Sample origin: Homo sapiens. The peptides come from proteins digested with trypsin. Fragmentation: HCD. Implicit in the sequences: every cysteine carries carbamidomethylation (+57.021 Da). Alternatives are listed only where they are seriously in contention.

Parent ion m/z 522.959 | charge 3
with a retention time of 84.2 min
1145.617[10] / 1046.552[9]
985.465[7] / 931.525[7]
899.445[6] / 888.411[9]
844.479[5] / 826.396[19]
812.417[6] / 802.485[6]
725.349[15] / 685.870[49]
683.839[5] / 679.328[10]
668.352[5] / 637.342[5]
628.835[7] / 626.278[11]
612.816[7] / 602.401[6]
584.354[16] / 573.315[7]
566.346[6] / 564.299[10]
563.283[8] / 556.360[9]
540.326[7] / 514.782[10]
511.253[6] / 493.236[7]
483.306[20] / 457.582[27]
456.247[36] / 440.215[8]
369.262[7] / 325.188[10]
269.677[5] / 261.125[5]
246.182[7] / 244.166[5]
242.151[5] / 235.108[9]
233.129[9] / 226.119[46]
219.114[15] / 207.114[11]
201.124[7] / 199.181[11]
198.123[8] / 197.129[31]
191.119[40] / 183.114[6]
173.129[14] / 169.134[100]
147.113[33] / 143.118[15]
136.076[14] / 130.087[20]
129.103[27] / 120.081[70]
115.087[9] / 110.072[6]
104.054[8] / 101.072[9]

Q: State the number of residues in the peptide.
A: 14 residues long.

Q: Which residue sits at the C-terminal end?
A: That is lysine (K).

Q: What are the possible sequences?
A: PVPQVDEAETRVVK [99%]

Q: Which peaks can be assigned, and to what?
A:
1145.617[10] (y10) / 1046.552[9] (y9)
985.465[7] (n/a) / 931.525[7] (y8)
899.445[6] (n/a) / 888.411[9] (n/a)
844.479[5] (n/a) / 826.396[19] (n/a)
812.417[6] (n/a) / 802.485[6] (y7)
725.349[15] (n/a) / 685.870[49] (y12²⁺)
683.839[5] (n/a) / 679.328[10] (n/a)
668.352[5] (n/a) / 637.342[5] (y11²⁺)
628.835[7] (y11-NH3²⁺) / 626.278[11] (n/a)
612.816[7] (n/a) / 602.401[6] (y5)
584.354[16] (n/a) / 573.315[7] (y10²⁺)
566.346[6] (n/a) / 564.299[10] (n/a)
563.283[8] (n/a) / 556.360[9] (n/a)
540.326[7] (n/a) / 514.782[10] (n/a)
511.253[6] (n/a) / 493.236[7] (n/a)
483.306[20] (n/a) / 457.582[27] (y12³⁺)
456.247[36] (n/a) / 440.215[8] (PQVD internal)
369.262[7] (n/a) / 325.188[10] (VPQ internal)
269.677[5] (n/a) / 261.125[5] (n/a)
246.182[7] (y2) / 244.166[5] (n/a)
242.151[5] (n/a) / 235.108[9] (n/a)
233.129[9] (n/a) / 226.119[46] (n/a)
219.114[15] (n/a) / 207.114[11] (n/a)
201.124[7] (n/a) / 199.181[11] (n/a)
198.123[8] (n/a) / 197.129[31] (b2)
191.119[40] (n/a) / 183.114[6] (n/a)
173.129[14] (y3²⁺) / 169.134[100] (a2)
147.113[33] (y1) / 143.118[15] (n/a)
136.076[14] (n/a) / 130.087[20] (y1-NH3)
129.103[27] (y1-H2O) / 120.081[70] (n/a)
115.087[9] (n/a) / 110.072[6] (n/a)
104.054[8] (n/a) / 101.072[9] (immonium Q)